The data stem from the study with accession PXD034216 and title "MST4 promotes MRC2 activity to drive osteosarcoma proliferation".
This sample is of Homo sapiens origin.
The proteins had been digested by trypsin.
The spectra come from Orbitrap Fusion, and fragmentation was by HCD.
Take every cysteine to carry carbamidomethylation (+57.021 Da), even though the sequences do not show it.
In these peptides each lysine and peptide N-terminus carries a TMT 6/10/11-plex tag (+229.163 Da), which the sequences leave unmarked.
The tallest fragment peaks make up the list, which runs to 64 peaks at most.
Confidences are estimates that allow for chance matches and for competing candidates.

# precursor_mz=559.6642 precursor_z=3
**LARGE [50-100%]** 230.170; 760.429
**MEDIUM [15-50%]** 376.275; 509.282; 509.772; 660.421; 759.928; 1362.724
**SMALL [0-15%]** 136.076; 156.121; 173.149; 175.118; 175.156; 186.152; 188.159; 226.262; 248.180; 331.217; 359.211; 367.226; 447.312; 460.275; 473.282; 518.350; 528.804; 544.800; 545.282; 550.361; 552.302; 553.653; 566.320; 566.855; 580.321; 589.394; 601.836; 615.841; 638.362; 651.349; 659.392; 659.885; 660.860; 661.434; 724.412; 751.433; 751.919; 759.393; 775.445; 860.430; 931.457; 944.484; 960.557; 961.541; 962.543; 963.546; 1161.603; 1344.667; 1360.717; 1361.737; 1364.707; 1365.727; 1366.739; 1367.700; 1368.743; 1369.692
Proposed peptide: EGEKDAAAAK
Certainty: secure
Modified residues: only the fixed ones | Formula: C64[13C]12H128N15[15N]3O23 | Monoisotopic mass: 1675.9713 Da | Bonds covered: 8 of 9 | Taxon: Homo sapiens | Measured neutral mass: 1675.971 Da | Residues whose order the peaks leave open: G2-E3
Matched peaks: intact tag 230.170, a(1) 331.217, b(1) 359.211, y(1) 376.275, y(2) 447.312, b(5)(2+) 509.282, y(3) 518.350, b(6)(2+) 544.800, b(3) 545.282, p-18(3+) 553.653, y(7)(2+) 566.855, b(7)(2+) 580.321, y(4) 589.394, b(8)(2+) 615.841, b(9)(2+) 651.349, y(9)(2+) 659.885, y(5) 660.421, y(6) 775.445